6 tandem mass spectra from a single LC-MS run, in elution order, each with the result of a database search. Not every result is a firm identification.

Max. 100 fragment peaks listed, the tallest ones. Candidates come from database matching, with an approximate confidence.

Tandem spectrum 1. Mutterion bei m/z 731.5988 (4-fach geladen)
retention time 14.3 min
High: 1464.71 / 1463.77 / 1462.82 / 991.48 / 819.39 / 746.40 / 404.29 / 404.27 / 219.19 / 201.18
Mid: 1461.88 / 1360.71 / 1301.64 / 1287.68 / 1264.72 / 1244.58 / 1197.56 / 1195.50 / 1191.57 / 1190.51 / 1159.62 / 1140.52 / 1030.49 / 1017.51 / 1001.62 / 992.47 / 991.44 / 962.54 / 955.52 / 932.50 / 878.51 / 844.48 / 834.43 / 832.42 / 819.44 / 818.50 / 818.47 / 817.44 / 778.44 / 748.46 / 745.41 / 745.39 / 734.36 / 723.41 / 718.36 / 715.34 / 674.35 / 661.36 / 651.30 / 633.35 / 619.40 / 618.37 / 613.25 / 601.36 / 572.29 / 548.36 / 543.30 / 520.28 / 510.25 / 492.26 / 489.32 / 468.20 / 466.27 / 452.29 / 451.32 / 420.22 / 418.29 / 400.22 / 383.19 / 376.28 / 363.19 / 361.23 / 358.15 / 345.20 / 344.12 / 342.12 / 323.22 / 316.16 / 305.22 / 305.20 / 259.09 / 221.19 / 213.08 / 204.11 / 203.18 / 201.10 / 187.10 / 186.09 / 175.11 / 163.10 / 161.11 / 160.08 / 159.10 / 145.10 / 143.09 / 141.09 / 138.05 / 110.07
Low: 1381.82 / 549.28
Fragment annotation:
y_3 +STR	363.19
y_8	819.39
y_10 +GD	991.44
b_1 +[iTRAQ8plex]-V	404.29
b_4 +PDE	745.41
b_5 +V	844.48
y_7-NH3	715.34
a_1	376.28
Likeliest peptide: [iTRAQ8plex]-VPDEVSQN[Deamidated]GAPSNQGFGDSPGSQSTR (0.35); or [iTRAQ8plex]-VPDEVSQNGAPSN[Deamidated]QGFGDSPGSQSTR (0.05)

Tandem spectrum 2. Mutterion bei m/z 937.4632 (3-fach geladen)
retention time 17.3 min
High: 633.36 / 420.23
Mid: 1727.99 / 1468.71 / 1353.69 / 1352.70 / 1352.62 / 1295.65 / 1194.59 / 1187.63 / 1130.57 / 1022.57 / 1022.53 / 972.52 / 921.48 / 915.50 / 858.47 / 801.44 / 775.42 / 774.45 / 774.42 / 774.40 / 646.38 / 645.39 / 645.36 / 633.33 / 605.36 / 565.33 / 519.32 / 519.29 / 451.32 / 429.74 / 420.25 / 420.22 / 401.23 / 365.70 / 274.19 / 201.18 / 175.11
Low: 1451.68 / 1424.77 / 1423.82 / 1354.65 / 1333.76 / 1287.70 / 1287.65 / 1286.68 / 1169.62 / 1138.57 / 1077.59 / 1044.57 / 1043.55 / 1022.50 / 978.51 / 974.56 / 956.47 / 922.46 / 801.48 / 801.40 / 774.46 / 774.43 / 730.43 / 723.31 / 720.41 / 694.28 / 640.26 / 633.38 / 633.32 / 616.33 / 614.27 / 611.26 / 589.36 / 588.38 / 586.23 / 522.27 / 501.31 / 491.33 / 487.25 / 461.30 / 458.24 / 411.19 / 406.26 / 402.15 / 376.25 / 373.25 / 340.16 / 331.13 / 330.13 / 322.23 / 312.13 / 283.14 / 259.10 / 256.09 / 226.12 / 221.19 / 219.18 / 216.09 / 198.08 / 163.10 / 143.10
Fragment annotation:
y_2 +VR	274.19
y_3 +V	373.25
y_4 +Q	501.31
y_6 +GS	645.36
y_7 +E	774.42
y_8 +F	921.48
y_9 +T	1022.53
y_11 +GD	1194.59
y_12 +T	1295.65
y_13 +G	1352.62
b_1 +[iTRAQ8plex]-D	420.23
b_2 +V	519.32
b_3 +N	633.36
b_5 +PA	801.44
b_6 +G	858.47
b_7 +G	915.50
b_8 +G	972.52
b_9 +A	1043.55
b_10 +S	1130.57
b_11 +G	1187.63
b_12 +V	1286.68
b_3-NH3	616.33
a_3	605.36
int. PAG	226.12
int. GN[Deamidated]GT	331.13
int. NPAG	340.16
Likeliest peptide: [iTRAQ8plex]-DVNPAGGGASGVGN[Deamidated]GTGDTFEGSQVVR (0.45); or [iTRAQ8plex]-DVNPAGGGASGVGNGTGDTFEGSQVVR via the M+1 peak (0.45)

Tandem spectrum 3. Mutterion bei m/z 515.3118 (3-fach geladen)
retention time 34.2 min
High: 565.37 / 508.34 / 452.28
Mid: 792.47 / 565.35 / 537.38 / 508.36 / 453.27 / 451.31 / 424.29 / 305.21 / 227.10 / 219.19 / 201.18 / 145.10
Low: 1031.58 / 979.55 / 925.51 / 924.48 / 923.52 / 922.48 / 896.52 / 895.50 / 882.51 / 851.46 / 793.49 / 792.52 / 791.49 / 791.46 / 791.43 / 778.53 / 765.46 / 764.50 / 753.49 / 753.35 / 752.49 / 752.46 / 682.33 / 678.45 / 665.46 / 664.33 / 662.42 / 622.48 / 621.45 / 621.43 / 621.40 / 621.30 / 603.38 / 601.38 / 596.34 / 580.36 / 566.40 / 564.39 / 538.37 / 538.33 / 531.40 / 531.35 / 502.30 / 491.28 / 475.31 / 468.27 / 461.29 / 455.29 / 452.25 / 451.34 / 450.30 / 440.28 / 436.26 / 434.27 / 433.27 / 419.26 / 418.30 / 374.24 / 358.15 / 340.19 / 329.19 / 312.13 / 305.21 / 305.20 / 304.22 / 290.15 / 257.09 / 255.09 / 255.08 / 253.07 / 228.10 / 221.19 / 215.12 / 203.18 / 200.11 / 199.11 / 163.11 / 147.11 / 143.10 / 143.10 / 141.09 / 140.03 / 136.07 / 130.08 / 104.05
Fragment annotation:
y_1 +K[iTRAQ8plex]	451.31
y_2 +G	508.34
y_3 +I	621.43
y_4 +M	752.46
b_1 +[iTRAQ8plex]-F	452.28
b_2 +I	565.37
b_3 +P	662.42
b_4 +E	791.46
b_5 +M	922.48
a_1	424.29
a_2	537.38
int. IPE	340.19
whole tag	305.21
b_4 13C	792.47
Likeliest peptide: [iTRAQ8plex]-FIPEMIGK[iTRAQ8plex] via the M+1 peak (0.99)
Bonds covered: 7 of 7

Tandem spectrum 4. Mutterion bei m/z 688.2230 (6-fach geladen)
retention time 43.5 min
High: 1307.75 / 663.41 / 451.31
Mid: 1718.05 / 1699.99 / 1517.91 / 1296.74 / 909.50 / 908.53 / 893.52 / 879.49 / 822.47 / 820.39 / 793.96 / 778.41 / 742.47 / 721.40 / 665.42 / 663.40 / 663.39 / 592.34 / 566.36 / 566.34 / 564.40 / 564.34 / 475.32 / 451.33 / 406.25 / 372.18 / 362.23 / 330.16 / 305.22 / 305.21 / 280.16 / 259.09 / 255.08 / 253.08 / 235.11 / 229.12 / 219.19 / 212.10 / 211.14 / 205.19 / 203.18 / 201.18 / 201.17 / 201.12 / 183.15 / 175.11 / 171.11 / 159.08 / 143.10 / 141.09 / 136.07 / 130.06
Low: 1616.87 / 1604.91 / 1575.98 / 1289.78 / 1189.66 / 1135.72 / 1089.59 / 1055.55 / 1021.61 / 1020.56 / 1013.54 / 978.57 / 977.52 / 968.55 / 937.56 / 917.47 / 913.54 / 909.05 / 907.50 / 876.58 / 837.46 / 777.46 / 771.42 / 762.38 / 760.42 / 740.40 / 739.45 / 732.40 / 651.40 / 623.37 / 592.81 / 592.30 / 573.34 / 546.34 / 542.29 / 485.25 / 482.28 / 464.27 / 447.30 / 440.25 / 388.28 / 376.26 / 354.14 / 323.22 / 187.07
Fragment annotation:
y_1 +K[iTRAQ8plex]	451.31
y_2 +D	566.34
y_3 +P	663.40
y_6 +AEN	977.52
y_8 +IV	1189.66
b_2 +[iTRAQ8plex]-TW	592.34
b_4 +EG	778.41
b_6 +PK[iTRAQ8plex]	1307.75
b_8 +PI	1517.91
b_9 +S	1604.91
b_11++ +IV	909.05
b_12++ +G	937.56
y_4-NH3	760.42
b_9-H2O++	793.96
b_10-H2O	1699.99
a_2	564.34
int. TLD	330.16
Likeliest peptide: [iTRAQ8plex]-TWEGPK[iTRAQ8plex]PISIVGSTGSIGTQTLDIVAENPDK[iTRAQ8plex] via the M+1 peak (0.85)
Bonds covered: 12 of 30

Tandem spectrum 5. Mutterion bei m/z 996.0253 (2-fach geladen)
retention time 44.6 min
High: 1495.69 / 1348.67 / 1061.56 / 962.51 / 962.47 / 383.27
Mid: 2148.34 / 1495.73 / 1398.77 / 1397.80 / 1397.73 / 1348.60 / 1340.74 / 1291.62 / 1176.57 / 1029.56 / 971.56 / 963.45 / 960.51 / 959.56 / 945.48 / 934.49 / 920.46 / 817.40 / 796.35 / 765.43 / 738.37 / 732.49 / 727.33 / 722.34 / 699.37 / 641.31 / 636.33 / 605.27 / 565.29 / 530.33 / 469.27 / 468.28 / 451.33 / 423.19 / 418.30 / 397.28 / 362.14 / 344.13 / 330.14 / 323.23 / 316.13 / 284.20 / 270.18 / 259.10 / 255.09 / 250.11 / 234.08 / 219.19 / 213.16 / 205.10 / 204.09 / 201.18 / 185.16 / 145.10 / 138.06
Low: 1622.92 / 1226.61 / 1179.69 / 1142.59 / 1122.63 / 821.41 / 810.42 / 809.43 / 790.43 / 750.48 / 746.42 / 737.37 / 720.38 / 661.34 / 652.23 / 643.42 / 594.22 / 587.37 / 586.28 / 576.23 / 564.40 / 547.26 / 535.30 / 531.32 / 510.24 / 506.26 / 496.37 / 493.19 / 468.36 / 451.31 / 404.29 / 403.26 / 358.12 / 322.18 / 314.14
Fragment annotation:
y_2 +FR	322.18
y_6	737.37
y_8 +PQ	962.47
y_10 +DV	1176.57
y_12 +GD	1348.60
y_13 +F	1495.69
b_2 +IV	213.16
b_4 +IG	383.27
b_6 +LF	643.42
b_10	1029.56
y_4-H2O	547.26
a_2	185.16
Likeliest peptide: IVIGLFGDDVPQTAENFR (0.80)

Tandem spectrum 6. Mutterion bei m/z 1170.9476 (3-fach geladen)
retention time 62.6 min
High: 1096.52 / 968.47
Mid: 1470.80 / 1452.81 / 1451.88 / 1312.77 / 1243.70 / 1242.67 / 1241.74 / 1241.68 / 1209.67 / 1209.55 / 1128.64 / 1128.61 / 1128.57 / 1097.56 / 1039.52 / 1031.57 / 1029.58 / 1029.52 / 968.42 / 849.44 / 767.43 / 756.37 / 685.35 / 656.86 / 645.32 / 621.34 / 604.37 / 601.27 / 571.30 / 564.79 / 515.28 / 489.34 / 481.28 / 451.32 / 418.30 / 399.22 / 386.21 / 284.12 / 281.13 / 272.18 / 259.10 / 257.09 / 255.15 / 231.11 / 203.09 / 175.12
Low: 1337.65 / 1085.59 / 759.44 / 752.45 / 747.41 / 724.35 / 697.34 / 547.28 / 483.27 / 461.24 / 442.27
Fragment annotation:
y_1 +R	175.12
y_2 +P	272.18
y_5 +ANN	571.30
y_6 +N	685.35
y_7 +A	756.37
y_9 +PD	968.47
y_10 +A	1039.52
y_11 +G	1096.52
b_1 +[iTRAQ8plex]-I	418.30
b_2 +A	489.34
b_3 +D	604.37
b_4 +Y	767.43
b_6 +FD	1029.52
b_7 +V	1128.57
b_8 +I	1241.68
b_11 +AGT	1470.80
y_2-NH3	255.15
y_14-H2O++	697.34
Likeliest peptide: [iTRAQ8plex]-IADYFDVIAGTSTGGLITAMLGAPDANANNPR (0.90)
Bonds covered: 16 of 31

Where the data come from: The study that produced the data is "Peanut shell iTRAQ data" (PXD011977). In terms of species, the sample is from Arachis hypogaea. Experimental condition: run type: fraction series; material: shell; extract: high-pH reversed-phase peptide fraction; itraq channels: mixed treatment conditions. Digest: trypsin. MS used: TripleTOF 5600.